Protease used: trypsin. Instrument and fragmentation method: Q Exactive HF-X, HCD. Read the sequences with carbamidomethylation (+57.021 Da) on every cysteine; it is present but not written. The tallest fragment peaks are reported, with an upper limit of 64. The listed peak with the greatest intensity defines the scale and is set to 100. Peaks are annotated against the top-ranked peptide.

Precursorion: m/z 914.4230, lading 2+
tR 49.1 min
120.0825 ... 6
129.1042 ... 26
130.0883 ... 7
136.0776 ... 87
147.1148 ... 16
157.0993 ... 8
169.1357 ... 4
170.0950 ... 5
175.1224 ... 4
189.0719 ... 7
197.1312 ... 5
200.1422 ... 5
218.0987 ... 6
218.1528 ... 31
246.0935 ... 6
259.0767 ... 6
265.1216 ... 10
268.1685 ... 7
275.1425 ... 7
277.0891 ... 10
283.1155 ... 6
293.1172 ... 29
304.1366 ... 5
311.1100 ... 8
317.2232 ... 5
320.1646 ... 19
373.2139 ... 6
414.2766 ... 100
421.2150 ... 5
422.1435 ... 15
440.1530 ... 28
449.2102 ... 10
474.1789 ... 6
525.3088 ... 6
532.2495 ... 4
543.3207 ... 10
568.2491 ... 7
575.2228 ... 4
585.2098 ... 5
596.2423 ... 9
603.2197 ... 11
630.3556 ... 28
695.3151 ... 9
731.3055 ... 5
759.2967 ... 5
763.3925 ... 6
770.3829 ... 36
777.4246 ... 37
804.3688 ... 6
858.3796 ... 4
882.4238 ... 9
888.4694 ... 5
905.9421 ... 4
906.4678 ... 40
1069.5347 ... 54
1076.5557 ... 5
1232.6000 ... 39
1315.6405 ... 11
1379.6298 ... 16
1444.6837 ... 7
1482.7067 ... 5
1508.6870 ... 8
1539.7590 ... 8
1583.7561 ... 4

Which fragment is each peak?
147.1148 -> y1 | 218.1528 -> y2 | 317.2232 -> y3 | 414.2766 -> y4 | 543.3207 -> y5 | 630.3556 -> y6 | 777.4246 -> y7 | 906.4678 -> y8 | 1069.5347 -> y9 | 1232.6000 -> y10 | 1379.6298 -> y11 | 1508.6870 -> y12 | 157.0993 -> b2 | 320.1646 -> b3 | 449.2102 -> b4 | 596.2423 -> b5 | 130.0883 -> y1-NH3 | 200.1422 -> y2-H2O | 525.3088 -> y5-H2O | 1315.6405 -> y11-CH4SO | 1444.6837 -> y12-CH4SO | 532.2495 -> b5-CH4SO | 695.3151 -> b6-CH4SO | 858.3796 -> b7-CH4SO | 129.1042 -> a2 | 421.2150 -> a4 | 568.2491 -> a5 | 882.4238 -> parent-CH4SO++ | 169.1357 -> internal PV-CO | 197.1312 -> internal PV | 259.0767 -> internal EM[Oxidation]-H2O | 265.1216 -> internal YE-CO | 268.1685 -> internal PVA | 277.0891 -> internal EM[Oxidation] | 283.1155 -> internal M[Oxidation]Y-CO | 293.1172 -> internal YE | 311.1100 -> internal M[Oxidation]Y | 422.1435 -> internal YEM[Oxidation]-H2O | 440.1530 -> internal YEM[Oxidation] | 474.1789 -> internal M[Oxidation]YY | 603.2197 -> internal YEM[Oxidation]Y | 120.0825 -> imm F | 136.0776 -> imm Y

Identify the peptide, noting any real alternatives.
GVYEM[Oxidation]YYEFSEPVAK
Estimated probability: 99%